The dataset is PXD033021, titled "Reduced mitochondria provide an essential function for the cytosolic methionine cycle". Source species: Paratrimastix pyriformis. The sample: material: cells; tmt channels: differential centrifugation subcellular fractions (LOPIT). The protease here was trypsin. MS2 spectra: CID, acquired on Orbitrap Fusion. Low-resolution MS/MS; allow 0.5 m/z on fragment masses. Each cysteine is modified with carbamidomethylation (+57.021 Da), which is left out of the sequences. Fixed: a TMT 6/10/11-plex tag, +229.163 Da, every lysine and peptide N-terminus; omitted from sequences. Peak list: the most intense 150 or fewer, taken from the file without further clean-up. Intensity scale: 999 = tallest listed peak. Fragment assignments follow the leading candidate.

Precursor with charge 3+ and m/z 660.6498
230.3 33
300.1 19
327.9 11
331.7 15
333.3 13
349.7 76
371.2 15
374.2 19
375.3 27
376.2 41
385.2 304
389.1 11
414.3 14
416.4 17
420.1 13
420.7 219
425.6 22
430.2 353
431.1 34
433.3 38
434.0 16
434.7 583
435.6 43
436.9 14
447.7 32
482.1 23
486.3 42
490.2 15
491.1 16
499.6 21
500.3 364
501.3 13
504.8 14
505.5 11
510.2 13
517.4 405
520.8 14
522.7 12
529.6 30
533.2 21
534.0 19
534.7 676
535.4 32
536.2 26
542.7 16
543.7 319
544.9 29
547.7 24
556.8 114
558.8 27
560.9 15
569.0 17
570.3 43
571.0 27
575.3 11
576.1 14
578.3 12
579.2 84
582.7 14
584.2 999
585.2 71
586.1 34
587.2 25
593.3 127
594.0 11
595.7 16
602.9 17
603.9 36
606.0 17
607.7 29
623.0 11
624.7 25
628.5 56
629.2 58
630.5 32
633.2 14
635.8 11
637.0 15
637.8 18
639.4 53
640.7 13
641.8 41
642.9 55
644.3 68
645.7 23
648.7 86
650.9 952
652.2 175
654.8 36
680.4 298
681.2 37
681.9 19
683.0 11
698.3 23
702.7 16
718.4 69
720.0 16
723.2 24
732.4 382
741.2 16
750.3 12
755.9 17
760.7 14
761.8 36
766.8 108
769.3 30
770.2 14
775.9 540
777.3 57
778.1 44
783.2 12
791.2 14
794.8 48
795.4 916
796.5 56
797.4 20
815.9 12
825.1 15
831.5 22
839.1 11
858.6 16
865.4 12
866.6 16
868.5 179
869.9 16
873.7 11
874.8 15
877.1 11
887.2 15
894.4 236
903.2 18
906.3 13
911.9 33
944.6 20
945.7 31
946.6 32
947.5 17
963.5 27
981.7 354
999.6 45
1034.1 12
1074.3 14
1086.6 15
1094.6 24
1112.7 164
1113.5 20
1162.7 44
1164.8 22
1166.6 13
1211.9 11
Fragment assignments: 430.2 y4; 517.4 y5; 680.4 y6; 795.4 y7; 894.4 y8; 981.7 y9; 1112.7 y10; 556.8 y10++; 698.3 b4; 769.3 b5; 385.2 b5++; 868.5 b6; 434.7 b6++; 999.6 b7; 500.3 b7++; 543.7 b8++; 593.3 b9++; 650.9 b10++; 732.4 b11++; 775.9 b12++; 534.7 b8-H2O++; 766.8 b12-H2O++; 431.1 y4 13C; 681.2 y6 13C; 770.2 b5 13C; 796.5 y7 13C; 1113.5 y10 13C
Rank 1: DHTDAVMSVDYSPTGR
Confidence in the match: firm
Modified residues: only the fixed ones | Error: +0.9 ppm | Matched intensity: 64% | Cleavages seen: 9 of 15 | Precursor neutral mass: 1978.928 Da | Order not fixed by the main ion series: D1-D4, P13-R16